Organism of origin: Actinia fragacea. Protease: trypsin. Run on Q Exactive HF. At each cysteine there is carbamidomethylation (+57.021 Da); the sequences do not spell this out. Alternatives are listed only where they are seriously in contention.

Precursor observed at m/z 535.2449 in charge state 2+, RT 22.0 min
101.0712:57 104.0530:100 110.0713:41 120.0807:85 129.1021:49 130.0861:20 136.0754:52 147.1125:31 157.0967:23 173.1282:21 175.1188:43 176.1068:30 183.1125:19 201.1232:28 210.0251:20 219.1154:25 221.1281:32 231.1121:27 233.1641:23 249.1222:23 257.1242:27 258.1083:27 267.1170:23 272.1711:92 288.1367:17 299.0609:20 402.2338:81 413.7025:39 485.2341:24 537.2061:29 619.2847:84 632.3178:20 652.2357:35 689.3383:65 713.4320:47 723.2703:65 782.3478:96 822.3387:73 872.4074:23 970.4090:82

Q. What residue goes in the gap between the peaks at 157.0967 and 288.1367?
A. For a gap of 131.0400, the match is methionine (M), with residue mass 131.0405.

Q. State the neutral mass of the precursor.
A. Neutral mass: 1068.475 Da; formula: (m/z − 1.00728) × 2.

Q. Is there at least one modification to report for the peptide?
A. No modification to report.

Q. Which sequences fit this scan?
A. {"VGMYGCPTGK": "99%"}

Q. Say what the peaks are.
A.
* 104.0530 = immonium M
* 129.1021 = a2+
* 130.0861 = y1-NH3+
* 136.0754 = immonium Y
* 147.1125 = y1+
* 157.0967 = b2+
* 288.1367 = b3+
* 402.2338 = y4+
* 619.2847 = y6+
* 782.3478 = y7+
* 970.4090 = y9+

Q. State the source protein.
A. Uncharacterized protein LOC116298543 (LOC116298543, A0A6P8ICS9, Actinia tenebrosa), residues 2232 to 2241; it is shared, with other genes numbering 1.